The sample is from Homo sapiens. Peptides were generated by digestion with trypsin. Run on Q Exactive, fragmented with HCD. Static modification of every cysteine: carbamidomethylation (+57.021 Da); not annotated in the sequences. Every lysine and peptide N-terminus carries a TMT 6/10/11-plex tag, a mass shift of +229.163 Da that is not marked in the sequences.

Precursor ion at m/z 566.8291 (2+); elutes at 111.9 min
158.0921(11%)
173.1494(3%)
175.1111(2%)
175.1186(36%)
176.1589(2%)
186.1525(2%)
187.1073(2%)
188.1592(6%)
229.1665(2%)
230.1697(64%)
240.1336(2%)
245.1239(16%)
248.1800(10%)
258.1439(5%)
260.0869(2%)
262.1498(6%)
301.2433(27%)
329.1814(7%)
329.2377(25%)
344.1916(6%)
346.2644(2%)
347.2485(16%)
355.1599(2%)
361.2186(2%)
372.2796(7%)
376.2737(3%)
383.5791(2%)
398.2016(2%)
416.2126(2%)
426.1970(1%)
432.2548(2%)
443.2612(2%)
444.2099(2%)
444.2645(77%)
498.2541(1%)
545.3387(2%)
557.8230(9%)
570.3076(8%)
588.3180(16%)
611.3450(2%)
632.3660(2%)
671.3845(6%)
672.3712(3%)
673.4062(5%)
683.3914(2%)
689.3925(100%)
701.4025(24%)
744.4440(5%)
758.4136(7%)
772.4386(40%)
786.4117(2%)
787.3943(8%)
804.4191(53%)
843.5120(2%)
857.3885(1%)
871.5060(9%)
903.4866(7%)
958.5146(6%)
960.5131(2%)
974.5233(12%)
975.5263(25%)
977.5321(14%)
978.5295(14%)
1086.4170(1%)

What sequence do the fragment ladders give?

Precursor m/z 566.8291, charge 2+, neutral mass 1131.644 Da.

For the y series, read from the C-terminus and start from water plus a proton (19.018):
y1 175.1186: +156.1008 = R
y2 262.1498: +87.0312 = S
y3 361.2186: +99.0688 = V
y4 432.2548: +71.0362 = A
y5 545.3387: +113.0839 = L/I
y6 632.3660: +87.0273 = S
y7 689.3925: +57.0265 = G
y8 804.4191: +115.0266 = a gap consistent with D
MH+ minus the last y ion: 328.23 = V with the terminal +229.16

Reading the b ions from the N-terminus, with a proton (1.007) as the start:
b1 329.2377: +328.2304 = V with the terminal +229.16
b2 444.2645: +115.0268 = a gap consistent with D
b4 588.3180: +144.0535 = tentatively G + S, order unknown
b5 701.4025: +113.0845 = L/I
b6 772.4386: +71.0361 = A
b7 871.5060: +99.0674 = V
Subtracting water and the last b ion from MH+: 243.13 = tentatively R + S, order unknown

Partial sequence: V[gap 115.0268]GSLAVSR. L stands for leucine or isoleucine, which have the same mass.

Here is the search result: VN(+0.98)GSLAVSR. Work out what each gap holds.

115.0268 = N(+0.98) (calculated 115.027)
The peptide's calculated mass is 1131.645 Da.

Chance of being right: 99%
Interpreted peaks: 175.1186 -> y1 | 262.1498 -> y2 | 361.2186 -> y3 | 432.2548 -> y4 | 545.3387 -> y5 | 632.3660 -> y6 | 689.3925 -> y7 | 804.4191 -> y8 | 329.2377 -> b1 | 444.2645 -> b2 | 588.3180 -> b4 | 701.4025 -> b5 | 772.4386 -> b6 | 871.5060 -> b7 | 158.0921 -> y1-NH3 | 245.1239 -> y2-NH3 | 344.1916 -> y3-NH3 | 671.3845 -> y7-H2O | 672.3712 -> y7-NH3 | 786.4117 -> y8-H2O | 787.3943 -> y8-NH3 | 570.3076 -> b4-H2O | 683.3914 -> b5-H2O | 301.2433 -> a1 | 673.4062 -> a5 | 744.4440 -> a6 | 843.5120 -> a7 | 557.8230 -> p-H2O++ | 187.1073 -> int(VS) | 240.1336 -> int(GSL-H2O) | 258.1439 -> int(GSL) | 260.0869 -> int(N(+0.98)GS) | 329.1814 -> int(GSLA) | 230.1697 -> whole tag